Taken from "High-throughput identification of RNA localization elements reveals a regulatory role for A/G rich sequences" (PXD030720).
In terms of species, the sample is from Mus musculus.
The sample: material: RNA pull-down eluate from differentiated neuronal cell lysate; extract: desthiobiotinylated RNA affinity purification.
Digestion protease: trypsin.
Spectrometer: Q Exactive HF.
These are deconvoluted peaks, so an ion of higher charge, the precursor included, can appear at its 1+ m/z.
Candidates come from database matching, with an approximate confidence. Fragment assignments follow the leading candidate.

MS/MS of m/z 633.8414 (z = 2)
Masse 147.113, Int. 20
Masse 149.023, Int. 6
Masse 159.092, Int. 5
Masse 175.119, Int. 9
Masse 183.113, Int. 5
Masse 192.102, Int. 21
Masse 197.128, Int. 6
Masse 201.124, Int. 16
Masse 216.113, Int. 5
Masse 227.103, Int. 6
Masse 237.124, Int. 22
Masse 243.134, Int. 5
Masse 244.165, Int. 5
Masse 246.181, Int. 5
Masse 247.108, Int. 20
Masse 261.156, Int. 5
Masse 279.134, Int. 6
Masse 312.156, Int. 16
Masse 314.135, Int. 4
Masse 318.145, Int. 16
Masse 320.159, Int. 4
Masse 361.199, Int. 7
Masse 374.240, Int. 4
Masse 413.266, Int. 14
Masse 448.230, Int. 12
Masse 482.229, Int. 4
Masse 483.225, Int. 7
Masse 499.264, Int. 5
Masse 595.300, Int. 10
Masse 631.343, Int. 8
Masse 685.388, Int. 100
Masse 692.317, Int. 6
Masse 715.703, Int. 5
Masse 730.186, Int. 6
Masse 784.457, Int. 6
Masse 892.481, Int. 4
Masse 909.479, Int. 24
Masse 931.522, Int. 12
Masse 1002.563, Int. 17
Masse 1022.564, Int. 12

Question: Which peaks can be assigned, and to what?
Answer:
147.11 y1 +K
261.16 y2 +N
374.24 y3 +I
685.39 y6 +PVD
784.46 y7 +V
931.52 y8 +F
1002.56 y9 +A
483.23 b4
247.11 b2-H2O
318.15 b3-H2O
237.12 a2
197.13 int(VP)
312.16 int(PVD)
320.16 int(TAF)

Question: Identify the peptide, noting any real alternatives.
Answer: YTAFVPVDINK, 99%

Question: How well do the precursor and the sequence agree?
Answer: Using the theoretical m/z of 633.8401, one obtains an error of +2.1 ppm.